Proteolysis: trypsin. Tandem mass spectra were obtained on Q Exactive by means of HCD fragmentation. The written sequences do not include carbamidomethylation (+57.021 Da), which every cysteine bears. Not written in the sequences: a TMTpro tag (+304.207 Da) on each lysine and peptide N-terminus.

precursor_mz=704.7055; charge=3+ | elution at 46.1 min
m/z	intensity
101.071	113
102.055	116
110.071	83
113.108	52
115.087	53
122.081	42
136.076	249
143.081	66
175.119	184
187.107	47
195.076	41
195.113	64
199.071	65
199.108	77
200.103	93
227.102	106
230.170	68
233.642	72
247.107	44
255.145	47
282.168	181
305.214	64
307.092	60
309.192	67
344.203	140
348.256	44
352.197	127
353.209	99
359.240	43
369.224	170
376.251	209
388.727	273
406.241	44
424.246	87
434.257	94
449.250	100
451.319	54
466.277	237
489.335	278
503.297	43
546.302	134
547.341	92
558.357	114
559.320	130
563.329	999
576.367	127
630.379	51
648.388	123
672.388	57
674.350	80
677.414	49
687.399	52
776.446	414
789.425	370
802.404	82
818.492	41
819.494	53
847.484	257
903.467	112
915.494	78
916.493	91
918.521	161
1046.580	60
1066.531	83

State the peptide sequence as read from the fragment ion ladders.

Precursor m/z 704.7055, charge 3+, neutral mass 2111.095 Da.

y series, C-terminal end first, starting from the mass of water plus a proton (19.018):
y1 175.119: +156.101 = R
y3 369.224: +194.105 = tentatively P + P
y4 466.277: +97.053 = P
y5 563.329: +97.052 = P
y7 789.425: +226.096 = possibly E + P (order not shown)
y8 903.467: +114.042 = N
y9 1066.531: +163.064 = Y
Last y ion to whole peptide (MH+): 1045.57 = a gap that this step does not resolve

b-ion series, N-terminus onward, starting at 1.007 (a proton):
b1 376.251: +375.244 = A with the terminal +304.21
b2 489.335: +113.084 = L/I
b3 576.367: +87.032 = S
b5 776.446: +200.079 = possibly A + E (order not shown)
b6 847.484: +71.038 = A
b7 918.521: +71.037 = A
b8 1046.580: +128.059 = Q

That gives ALS(200.079 Da)AAQYN(226.096 Da)PP(194.105 Da)R; these steps do not settle the rest. L stands for leucine or isoleucine, which have the same mass.

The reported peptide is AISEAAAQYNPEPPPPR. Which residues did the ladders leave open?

Gap 200.079 -> EA (200.080)
Gap 226.096 -> PE (226.095)
Gap 194.105 -> PP (194.106)
The peptide's calculated mass is 2111.097 Da.

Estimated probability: 99%
Labelled peaks: 101.071 (Imm-Q), 102.055 (Imm-E), 115.087 (int AA-CO), 136.076 (Imm-Y), 143.081 (int AA), 175.119 (y1), 195.113 (int PP), 199.108 (int PE-CO), 200.103 (int AQ), 227.102 (int PE), 233.642 (y4^2), 255.145 (y2-NH3), 282.168 (y5^2), 305.214 (tag ion), 348.256 (a1), 352.197 (y3-NH3), 369.224 (y3), 376.251 (b1), 449.250 (y4-NH3), 466.277 (y4), 489.335 (b2), 546.302 (y5-NH3), 558.357 (b3-H2O), 563.329 (y5), 576.367 (b3), 687.399 (b4-H2O), 776.446 (b5), 789.425 (y7), 819.494 (a6), 847.484 (b6), 903.467 (y8), 918.521 (b7), 1046.580 (b8), 1066.531 (y9)